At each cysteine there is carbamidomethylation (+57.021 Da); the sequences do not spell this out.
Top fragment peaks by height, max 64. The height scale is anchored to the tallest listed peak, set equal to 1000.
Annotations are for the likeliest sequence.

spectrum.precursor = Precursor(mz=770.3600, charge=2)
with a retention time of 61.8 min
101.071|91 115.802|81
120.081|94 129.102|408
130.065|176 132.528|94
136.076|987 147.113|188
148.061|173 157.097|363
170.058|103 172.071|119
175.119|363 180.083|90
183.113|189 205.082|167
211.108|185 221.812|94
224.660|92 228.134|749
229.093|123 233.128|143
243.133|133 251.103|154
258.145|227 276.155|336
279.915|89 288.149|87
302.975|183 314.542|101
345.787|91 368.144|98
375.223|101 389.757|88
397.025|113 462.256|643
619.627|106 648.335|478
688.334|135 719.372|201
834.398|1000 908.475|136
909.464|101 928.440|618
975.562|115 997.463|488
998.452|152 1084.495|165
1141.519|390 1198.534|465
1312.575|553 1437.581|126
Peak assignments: 147.113 y1+ +K; 276.155 y2+ +E; 375.223 y3+ +V; 462.256 y4+ +S; 648.335 y5+ +W; 719.372 y6+ +A; 834.398 y7+ +N[+0.9840]; 997.463 y8+ +Y; 1084.495 y9+ +S; 1141.519 y10+ +G; 1198.534 y11+ +G; 1312.575 y12+ +N; 228.134 b2+ +LN; 129.102 y1-H2O+; 258.145 y2-H2O+; 211.108 b2-NH3+; 172.071 int NG; 229.093 int NN; 251.103 int SY; 136.076 imm. Y
Ranked matches: {"LNNGGSYN[+0.9840]AWSVEK": "confident"}
PTMs: deamidation on N8
Elemental formula: C67H98N18O24
Calculated monoisotopic mass: 1538.7001 Da
Precursor error: +3.4 ppm
Matched intensity: 62%
Bond coverage: 12 of 13
From protein: Coagulation factor V (F5, P12259)
Residues: 1939-1952
Species: Homo sapiens

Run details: Sample source (organism): Homo sapiens. The sample: extract: depleted plasma, basic reversed-phase peptide fraction; fraction: 5. Digestion: trypsin. Fragmentation type: HCD.